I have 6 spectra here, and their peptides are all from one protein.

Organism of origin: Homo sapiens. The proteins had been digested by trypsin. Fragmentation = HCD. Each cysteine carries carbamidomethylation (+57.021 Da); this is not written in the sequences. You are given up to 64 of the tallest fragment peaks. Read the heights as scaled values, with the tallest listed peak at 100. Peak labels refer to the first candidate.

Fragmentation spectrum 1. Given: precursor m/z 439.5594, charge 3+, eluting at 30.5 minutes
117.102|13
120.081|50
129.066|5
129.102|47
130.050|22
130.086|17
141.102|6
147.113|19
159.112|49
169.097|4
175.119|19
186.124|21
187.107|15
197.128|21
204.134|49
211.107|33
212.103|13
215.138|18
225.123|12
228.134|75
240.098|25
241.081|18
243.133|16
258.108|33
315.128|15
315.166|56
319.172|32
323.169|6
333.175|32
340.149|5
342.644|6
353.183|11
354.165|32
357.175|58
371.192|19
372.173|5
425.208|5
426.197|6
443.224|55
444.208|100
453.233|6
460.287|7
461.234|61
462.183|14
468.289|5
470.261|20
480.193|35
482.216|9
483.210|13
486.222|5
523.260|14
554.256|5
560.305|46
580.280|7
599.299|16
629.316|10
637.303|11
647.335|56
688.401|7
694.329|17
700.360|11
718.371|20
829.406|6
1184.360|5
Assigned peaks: y1 +K = 147.11, y2 +G = 204.13, y3 +E = 333.18, y4 +Q = 461.23, y5 +V = 560.31, y6 +S = 647.34, y7 +A = 718.37, b2 +VQ = 228.13, b3 +E = 357.18, b4 +L = 470.26, b5 +E = 599.30, y1-H2O = 129.10, y1-NH3 = 130.09, y2-H2O = 186.12, y2-NH3 = 187.11, y3-H2O = 315.17, y4-H2O = 443.22, y4-NH3 = 444.21, y7-H2O = 700.36, y8-H2O = 829.41, b2-NH3 = 211.11, b3-NH3 = 340.15, b4-NH3 = 453.23, internal EL-CO = 215.14, internal EL-H2O = 225.12, internal QE-H2O = 240.10, internal EL = 243.13, internal QE = 258.11, internal QEG = 315.13, internal QEL-H2O = 353.18, internal ELE-H2O = 354.17, internal QEL = 371.19, internal ELE = 372.17
Call: VQELEASVQEGK
Posterior probability: 0.99

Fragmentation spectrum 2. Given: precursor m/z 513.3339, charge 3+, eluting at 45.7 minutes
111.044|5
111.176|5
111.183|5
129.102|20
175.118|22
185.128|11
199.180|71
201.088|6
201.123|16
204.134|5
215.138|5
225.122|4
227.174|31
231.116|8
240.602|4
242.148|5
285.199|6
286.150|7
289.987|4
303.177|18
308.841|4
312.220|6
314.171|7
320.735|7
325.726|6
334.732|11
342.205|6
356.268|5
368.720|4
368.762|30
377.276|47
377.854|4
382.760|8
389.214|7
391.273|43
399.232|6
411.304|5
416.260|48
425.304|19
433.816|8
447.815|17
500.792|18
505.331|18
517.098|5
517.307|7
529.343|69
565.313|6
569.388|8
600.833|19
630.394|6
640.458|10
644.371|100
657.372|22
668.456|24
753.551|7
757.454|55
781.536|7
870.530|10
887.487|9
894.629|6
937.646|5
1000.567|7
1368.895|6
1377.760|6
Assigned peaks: y1 +R = 175.12, y2 +Q = 303.18, y3 +L = 416.26, y4 +I = 529.34, y5 +D = 644.37, y6 +L = 757.45, y7 +L = 870.53, b2 +KR = 285.20, b5 +KVG = 569.39, b6 +V = 668.46, b6^2 = 334.73, b7 +L = 781.54, b7^2 = 391.27, b8 +L = 894.63, b8^2 = 447.82, b9^2 +D = 505.33, y2-NH3 = 286.15, y3-NH3 = 399.23, y5-NH3^2 = 314.17, b6-H2O^2 = 325.73, b7-NH3^2 = 382.76, a6 = 640.46, internal LL-CO = 199.18, internal LL = 227.17, internal LQ = 242.15
Call: KRKVGVLLDILQR
Posterior probability: 0.99

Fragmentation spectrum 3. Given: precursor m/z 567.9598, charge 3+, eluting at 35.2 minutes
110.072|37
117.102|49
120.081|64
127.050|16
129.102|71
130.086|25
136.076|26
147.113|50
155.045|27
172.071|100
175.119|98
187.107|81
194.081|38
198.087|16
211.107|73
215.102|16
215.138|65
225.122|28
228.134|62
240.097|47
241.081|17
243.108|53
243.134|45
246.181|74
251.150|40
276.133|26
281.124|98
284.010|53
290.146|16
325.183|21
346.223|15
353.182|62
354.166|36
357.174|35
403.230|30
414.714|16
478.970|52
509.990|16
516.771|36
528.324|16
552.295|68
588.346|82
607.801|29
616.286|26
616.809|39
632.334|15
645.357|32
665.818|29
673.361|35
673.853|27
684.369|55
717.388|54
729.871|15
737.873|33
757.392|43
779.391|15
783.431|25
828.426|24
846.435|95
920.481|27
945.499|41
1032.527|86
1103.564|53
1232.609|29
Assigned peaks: y1 +R = 175.12, y2 +D = 290.15, y3 +L = 403.23, y5 +GK = 588.35, y6 +E = 717.39, y7 +Q(deam) = 846.44, y8 +V = 945.50, y9 +S = 1032.53, y9^2 = 516.77, y10 +A = 1103.56, y10^2 = 552.30, y11 +E = 1232.61, y11^2 = 616.81, y13^2 +EL = 737.87, b2 +VQ = 228.13, b3 +E = 357.17, y7-H2O = 828.43, y7-H2O^2 = 414.71, y11-H2O^2 = 607.80, b2-NH3 = 211.11
Call: VQELEASVQ(deam)EGKLDR
Posterior probability: 0.99

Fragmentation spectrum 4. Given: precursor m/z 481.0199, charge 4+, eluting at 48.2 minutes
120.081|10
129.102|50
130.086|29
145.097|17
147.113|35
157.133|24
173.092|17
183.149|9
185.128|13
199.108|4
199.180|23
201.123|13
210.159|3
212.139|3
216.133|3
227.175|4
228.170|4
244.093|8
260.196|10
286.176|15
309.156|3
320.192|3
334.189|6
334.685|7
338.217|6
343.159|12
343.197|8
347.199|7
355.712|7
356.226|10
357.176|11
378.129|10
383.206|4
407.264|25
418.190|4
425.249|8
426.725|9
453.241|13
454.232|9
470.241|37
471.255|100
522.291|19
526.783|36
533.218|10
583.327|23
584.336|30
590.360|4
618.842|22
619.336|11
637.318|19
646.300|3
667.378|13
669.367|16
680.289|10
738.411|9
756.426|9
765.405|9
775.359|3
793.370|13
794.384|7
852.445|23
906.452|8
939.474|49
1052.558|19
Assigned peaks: y1 +K = 147.11, y2 +I = 260.20, y3 +F = 407.26, y4 +D = 522.29, y5 +D = 637.32, y6 +K = 765.41, y6^2 = 383.21, y7 +S = 852.45, y7^2 = 426.73, y8 +S = 939.47, y8^2 = 470.24, y9 +L = 1052.56, y9^2 = 526.78, y10^2 +L = 583.33, y11^2 +A = 618.84, y12^2 +T = 669.37, b2 +KV = 228.17, b3 +Q = 356.23, b4 +D = 471.26, b5 +L = 584.34, b6^2 +T = 343.20, b7 +A = 756.43, y1-H2O = 129.10, y1-NH3 = 130.09, b2-H2O = 210.16, b3-H2O = 338.22, b4-H2O = 453.24, b4-NH3 = 454.23, b6-H2O = 667.38, b6-H2O^2 = 334.19, b6-NH3^2 = 334.69, b7-H2O = 738.41, internal TA-CO = 145.10, internal AL-CO = 157.13, internal TA = 173.09, internal AL = 185.13, internal LL-CO = 199.18, internal LS = 201.12, internal SK = 216.13, internal LL = 227.18, internal QD = 244.09, internal LTA = 286.18, internal VQD = 343.16, internal QDL = 357.18, internal DDF = 378.13, internal SSKD = 418.19, imm F = 120.08
Call: KVQDLTALLSSKDDFIK
Posterior probability: 0.99

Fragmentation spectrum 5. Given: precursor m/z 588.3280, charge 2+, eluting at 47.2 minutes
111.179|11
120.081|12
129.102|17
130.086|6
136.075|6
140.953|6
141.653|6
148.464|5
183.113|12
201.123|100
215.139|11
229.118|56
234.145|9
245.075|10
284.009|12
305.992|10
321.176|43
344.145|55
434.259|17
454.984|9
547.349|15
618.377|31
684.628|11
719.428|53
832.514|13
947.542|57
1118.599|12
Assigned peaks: y2 +SK = 234.15, y3 +S = 321.18, y4 +L = 434.26, y5 +L = 547.35, y6 +A = 618.38, y7 +T = 719.43, y8 +L = 832.51, y9 +D = 947.54, b2 +VQ(deam) = 229.12, b3 +D = 344.15, y1-H2O = 129.10, y1-NH3 = 130.09, a2 = 201.12, internal LT = 215.14, internal Q(deam)D = 245.08
Call: VQ(deam)DLTALLSSK
Posterior probability: 0.99

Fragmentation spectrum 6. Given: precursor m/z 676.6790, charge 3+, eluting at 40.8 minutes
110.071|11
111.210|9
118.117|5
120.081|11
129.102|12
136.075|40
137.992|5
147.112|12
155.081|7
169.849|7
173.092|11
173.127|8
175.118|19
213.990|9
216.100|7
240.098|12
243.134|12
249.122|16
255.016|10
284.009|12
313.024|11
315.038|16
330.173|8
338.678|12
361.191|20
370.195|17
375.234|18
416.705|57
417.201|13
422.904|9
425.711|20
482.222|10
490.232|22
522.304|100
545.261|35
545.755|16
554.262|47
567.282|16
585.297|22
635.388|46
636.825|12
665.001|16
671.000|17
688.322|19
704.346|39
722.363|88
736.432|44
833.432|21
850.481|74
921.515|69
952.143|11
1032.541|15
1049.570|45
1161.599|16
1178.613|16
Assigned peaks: y1 +R = 175.12, y3 +SL = 375.23, y4 +F = 522.30, y5 +I = 635.39, y6 +T = 736.43, y7 +N = 850.48, y8 +A = 921.52, y9 +Q = 1049.57, y10 +E = 1178.61, b5 = 585.30, b6 +H = 722.36, b7^2 +Q = 425.71, b8^2 +E = 490.23, b9^2 +Q = 554.26, y9-NH3 = 1032.54, y10-NH3 = 1161.60, b5-H2O = 567.28, b6-H2O = 704.35, b7-H2O^2 = 416.71, b7-NH3^2 = 417.20, b9-H2O^2 = 545.26, b12-H2O^2 = 688.32, a2 = 173.09, p-NH3^3 = 671.00, imm H = 110.07, imm F = 120.08
Call: Q(deam)ALRDHQEQANTIFSLR
Posterior probability: 0.95

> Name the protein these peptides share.
Caspase recruitment domain-containing protein 9 (CARD9, Q9H257).

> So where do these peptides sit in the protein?
KRKVGVLLDILQR (58-70), KVQDLTALLSSKDDFIK (129-145), VQDLTALLSSK (130-140), VQELEASVQEGK (261-272), VQELEASVQEGKLDR (261-275), QALRDHQEQANTIFSLR (289-305).

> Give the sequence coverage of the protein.
62 of 536 residues; coverage 12%.